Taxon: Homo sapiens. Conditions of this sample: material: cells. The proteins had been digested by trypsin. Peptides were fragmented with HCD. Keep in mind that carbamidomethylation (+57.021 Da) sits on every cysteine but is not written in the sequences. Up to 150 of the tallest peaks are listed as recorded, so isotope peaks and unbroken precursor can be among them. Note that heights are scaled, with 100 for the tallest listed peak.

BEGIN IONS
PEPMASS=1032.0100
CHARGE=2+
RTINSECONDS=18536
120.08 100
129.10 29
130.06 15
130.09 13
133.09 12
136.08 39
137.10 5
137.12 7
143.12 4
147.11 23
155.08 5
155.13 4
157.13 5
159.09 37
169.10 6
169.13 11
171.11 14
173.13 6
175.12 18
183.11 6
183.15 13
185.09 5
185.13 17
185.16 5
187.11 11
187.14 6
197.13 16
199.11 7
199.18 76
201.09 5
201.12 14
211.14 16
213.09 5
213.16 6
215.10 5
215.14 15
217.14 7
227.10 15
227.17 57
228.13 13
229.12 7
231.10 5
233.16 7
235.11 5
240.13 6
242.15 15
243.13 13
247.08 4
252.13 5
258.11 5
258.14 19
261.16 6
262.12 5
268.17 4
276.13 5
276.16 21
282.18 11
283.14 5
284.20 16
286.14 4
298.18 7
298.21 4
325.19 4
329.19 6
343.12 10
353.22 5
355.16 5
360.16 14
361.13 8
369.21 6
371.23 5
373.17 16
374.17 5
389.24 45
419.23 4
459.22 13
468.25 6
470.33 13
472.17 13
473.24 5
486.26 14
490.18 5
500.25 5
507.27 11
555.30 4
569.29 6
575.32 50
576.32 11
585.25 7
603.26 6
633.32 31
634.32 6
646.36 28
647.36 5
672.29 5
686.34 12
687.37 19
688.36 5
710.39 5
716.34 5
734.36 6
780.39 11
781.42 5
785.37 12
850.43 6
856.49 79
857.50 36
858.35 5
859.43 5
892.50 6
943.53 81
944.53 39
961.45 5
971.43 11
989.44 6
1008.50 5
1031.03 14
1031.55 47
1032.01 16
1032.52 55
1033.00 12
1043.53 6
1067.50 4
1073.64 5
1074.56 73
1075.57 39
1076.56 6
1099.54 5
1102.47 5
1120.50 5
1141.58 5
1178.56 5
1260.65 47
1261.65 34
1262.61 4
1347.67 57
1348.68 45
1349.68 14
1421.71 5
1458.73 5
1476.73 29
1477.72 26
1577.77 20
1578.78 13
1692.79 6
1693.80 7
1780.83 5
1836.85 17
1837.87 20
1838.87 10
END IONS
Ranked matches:
1. ILGSDTESWMSPLAWLEK | 99%
Chemical formula: C94H143N21O29S; Calculated monoisotopic mass: 2062.0081 Da; Backbone bonds with an ion: 15 of 17; Protein: Sperm-associated antigen 5 (SPAG5, Q96R06); Taxon: Homo sapiens; Neutral mass: 2062.005 Da
Interpreted peaks:
y1-H2O	129.10
y1-NH3	130.09
int LG-CO	143.12
y1	147.11
int LA-CO	157.13
immonium W	159.09
int LG	171.11
int PL-CO	183.15
int SP	185.09
int LA	185.13
a2	199.18
int PL	211.14
int TE-H2O	213.09
int LE-CO	215.14
b2	227.17
int TE	231.10
int LE	243.13
y2-H2O	258.14
y2	276.16
int PLA	282.18
b3	284.20
int SPL	298.18
b4-H2O	353.22
int SPLA	369.21
b4	371.23
int LGSD	373.17
y3	389.24
b5	486.26
int AWLE	500.25
b6-H2O	569.29
y4	575.32
y4 13C	576.32
y5	646.36
y5 13C	647.36
int PLAWLE	710.39
b7	716.34
b8-H2O	785.37
y7	856.49
y7 13C	857.50
y8	943.53
y8 13C	944.53
precursor++	1032.01
y9	1074.56
y9 13C	1075.57
y9 13C2	1076.56
b10	1120.50
y10	1260.65
y10 13C	1261.65
y11	1347.67
y11 13C	1348.68
y11 13C2	1349.68
y12	1476.73
y12 13C	1477.72
y13	1577.77
y13 13C	1578.78
y14	1692.79
y14 13C	1693.80
y16	1836.85